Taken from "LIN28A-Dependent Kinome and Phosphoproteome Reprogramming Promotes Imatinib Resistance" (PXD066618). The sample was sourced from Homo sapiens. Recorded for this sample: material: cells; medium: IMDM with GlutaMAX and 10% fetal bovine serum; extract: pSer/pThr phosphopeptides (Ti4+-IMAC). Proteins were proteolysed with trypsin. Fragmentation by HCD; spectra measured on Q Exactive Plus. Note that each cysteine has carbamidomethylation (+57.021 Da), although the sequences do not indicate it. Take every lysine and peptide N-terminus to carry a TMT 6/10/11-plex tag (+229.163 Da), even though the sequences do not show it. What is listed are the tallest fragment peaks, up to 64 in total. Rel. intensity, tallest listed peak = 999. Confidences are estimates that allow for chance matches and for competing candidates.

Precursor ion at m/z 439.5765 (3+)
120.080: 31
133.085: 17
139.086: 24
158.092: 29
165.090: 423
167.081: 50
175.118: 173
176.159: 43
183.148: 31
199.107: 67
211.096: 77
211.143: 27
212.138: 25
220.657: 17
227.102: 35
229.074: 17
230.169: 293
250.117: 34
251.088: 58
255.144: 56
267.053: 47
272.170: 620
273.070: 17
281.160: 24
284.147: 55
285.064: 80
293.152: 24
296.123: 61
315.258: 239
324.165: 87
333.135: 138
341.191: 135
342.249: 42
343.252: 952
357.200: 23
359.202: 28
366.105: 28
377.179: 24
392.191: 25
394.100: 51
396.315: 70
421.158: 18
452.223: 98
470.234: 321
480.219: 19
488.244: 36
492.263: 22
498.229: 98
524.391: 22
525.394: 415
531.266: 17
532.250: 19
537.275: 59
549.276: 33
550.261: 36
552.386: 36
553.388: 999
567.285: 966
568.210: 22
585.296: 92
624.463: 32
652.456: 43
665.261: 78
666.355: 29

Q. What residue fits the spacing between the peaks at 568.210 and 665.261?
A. Gap: 97.051 | Match: proline (P) | Residue mass: 97.053

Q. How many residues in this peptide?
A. Length: 9 residues.

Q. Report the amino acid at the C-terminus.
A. R (arginine).

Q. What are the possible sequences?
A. LPLVPES(ph)PR [99%]

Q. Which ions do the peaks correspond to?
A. 175.118 -> y1 | 272.170 -> y2 | 568.210 -> y4 | 665.261 -> y5 | 333.135 -> y5 2+ | 343.252 -> b1 | 553.388 -> b3 | 652.456 -> b4 | 158.092 -> y1-NH3 | 255.144 -> y2-NH3 | 341.191 -> y3-H3PO4 | 421.158 -> y3-H2O | 470.234 -> y4-H3PO4 | 567.285 -> y5-H3PO4 | 284.147 -> y5-H3PO4 2+ | 666.355 -> y6-H3PO4 | 315.258 -> a1 | 525.394 -> a3 | 624.463 -> a4 | 183.148 -> internal PL-CO | 199.107 -> internal PE-CO | 211.143 -> internal PL | 227.102 -> internal PE | 394.100 -> internal PES(ph) | 230.169 -> tag ion